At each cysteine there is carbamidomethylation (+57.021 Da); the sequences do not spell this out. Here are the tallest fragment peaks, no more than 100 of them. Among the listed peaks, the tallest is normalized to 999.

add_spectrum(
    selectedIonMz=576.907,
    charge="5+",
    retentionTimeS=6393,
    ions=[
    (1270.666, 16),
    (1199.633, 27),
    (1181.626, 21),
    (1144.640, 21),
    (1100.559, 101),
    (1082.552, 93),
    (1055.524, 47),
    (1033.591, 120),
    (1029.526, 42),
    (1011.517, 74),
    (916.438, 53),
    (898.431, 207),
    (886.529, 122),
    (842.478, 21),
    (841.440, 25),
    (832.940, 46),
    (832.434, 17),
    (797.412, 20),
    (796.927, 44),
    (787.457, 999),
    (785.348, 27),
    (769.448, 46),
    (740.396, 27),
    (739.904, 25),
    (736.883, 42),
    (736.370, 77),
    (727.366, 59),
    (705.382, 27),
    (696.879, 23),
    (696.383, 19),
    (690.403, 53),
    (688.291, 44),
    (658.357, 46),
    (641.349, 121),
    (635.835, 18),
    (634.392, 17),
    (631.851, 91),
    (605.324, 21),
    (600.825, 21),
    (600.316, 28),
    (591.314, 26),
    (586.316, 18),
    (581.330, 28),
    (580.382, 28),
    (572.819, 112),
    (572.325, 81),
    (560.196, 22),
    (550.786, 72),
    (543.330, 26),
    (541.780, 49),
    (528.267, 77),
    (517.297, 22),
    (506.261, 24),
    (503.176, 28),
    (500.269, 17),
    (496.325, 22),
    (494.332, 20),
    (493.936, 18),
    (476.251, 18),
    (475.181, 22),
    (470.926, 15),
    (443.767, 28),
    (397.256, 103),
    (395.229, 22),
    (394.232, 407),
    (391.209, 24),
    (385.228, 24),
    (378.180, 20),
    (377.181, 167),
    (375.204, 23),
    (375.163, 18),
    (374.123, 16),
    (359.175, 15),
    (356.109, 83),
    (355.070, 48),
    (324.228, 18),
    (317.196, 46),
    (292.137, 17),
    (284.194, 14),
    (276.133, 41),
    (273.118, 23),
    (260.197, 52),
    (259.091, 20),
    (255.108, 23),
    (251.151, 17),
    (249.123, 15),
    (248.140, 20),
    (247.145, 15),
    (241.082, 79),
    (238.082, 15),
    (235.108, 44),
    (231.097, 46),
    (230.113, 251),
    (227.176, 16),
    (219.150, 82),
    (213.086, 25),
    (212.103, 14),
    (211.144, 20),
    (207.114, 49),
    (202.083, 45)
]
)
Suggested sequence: EEDFGKPIIAVANSFTQFVPGHVHLK
Chance of being right: 0.99
Alternatives: -
Mods: none; Backbone bonds with an ion: 18 of 25; From protein: Dihydroxy-acid dehydratase (ilvD, A0ABX6EFF4); Residues the ladder does not order: F4-I8, N13-S14, L25-K26
Peaks accounted for: 260.197 = y2+, 397.256 = y3+, 496.325 = y4+, 317.196 = y5++, 690.403 = y6+, 787.457 = y7+, 394.232 = y7++, 886.529 = y8+, 443.767 = y8++, 1033.591 = y9+, 517.297 = y9++, 581.330 = y10++, 631.851 = y11++, 705.382 = y12++, 841.440 = y15++, 259.091 = b2+, 374.123 = b3+, 916.438 = b8+, 1029.526 = b9+, 1100.559 = b10+, 550.786 = b10++, 1199.633 = b11+, 600.316 = b11++, 1270.666 = b12+, 635.835 = b12++, 736.370 = b14++, 1144.640 = y10-NH3+, 572.819 = y10-NH3++, 696.383 = y12-H2O++, 696.879 = y12-NH3++, 739.904 = y13-H2O++, 740.396 = y13-NH3++, 796.927 = y14-H2O++, 797.412 = y14-NH3++, 832.434 = y15-H2O++, 832.940 = y15-NH3++, 241.082 = b2-H2O+, 356.109 = b3-H2O+, 503.176 = b4-H2O+, 560.196 = b5-H2O+, 688.291 = b6-H2O+, 785.348 = b7-H2O+, 898.431 = b8-H2O+, 1011.517 = b9-H2O+, 506.261 = b9-H2O++, 1082.552 = b10-H2O+, 541.780 = b10-H2O++, 1181.626 = b11-H2O+, 591.314 = b11-H2O++, 727.366 = b14-H2O++, 231.097 = a2+, 202.083 = int. NS, 207.114 = int. SF-CO, 211.144 = int. PI, 212.103 = int. TQ-H2O, 219.150 = int. FV-CO, 227.176 = int. II, 230.113 = int. TQ, 235.108 = int. SF, 247.145 = int. FV, 248.140 = int. QF-CO, 249.123 = int. FT, 251.151 = int. HL, 255.108 = int. ANS-H2O, 273.118 = int. ANS, 276.133 = int. QF, 284.194 = int. IAV, 292.137 = int. PGH, 324.228 = int. PII, 375.204 = int. QFV, 377.181 = int. FTQ, 391.209 = int. VPGH, 476.251 = int. TQFV, 494.332 = int. PIIAV, 528.267 = int. PGHVH, 641.349 = int. PGHVHL

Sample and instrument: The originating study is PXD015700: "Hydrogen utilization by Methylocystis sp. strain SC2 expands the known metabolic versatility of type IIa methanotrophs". The sample was sourced from Methylocystis hydrogenophila. Proteolytic enzyme: trypsin. Instrument: Q Exactive.